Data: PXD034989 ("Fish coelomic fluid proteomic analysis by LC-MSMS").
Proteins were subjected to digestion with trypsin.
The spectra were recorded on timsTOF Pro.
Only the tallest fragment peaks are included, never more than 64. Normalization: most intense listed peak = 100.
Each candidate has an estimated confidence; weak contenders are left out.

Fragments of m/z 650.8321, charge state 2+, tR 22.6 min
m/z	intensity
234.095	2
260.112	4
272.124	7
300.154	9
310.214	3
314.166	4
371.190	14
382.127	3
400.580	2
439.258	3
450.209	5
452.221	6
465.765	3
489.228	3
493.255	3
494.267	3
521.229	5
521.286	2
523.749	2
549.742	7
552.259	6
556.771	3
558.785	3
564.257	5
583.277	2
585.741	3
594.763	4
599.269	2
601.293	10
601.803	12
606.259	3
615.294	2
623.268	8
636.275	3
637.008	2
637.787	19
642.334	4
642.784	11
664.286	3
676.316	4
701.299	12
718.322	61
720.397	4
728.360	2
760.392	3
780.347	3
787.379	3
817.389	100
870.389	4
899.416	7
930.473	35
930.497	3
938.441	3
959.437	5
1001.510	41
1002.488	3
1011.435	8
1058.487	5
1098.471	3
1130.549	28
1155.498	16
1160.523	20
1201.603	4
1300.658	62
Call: VAEAIVHENYR (99%)
Chemical formula: C57H89N17O18 | Theoretical neutral mass: 1299.6571 Da | Precursor error: -5.8 ppm | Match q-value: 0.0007
Explained peaks: 452.221 is y3, 718.322 is y5, 817.389 is y6, 930.473 is y7, 1001.510 is y8, 1130.549 is y9, 601.293 is y10^2, 300.154 is b3, 371.190 is b4, 720.397 is b7, 701.299 is y5-17, 556.771 is y9-18^2, 1300.658 is parent, 272.124 is internal AEA, 314.166 is internal EAI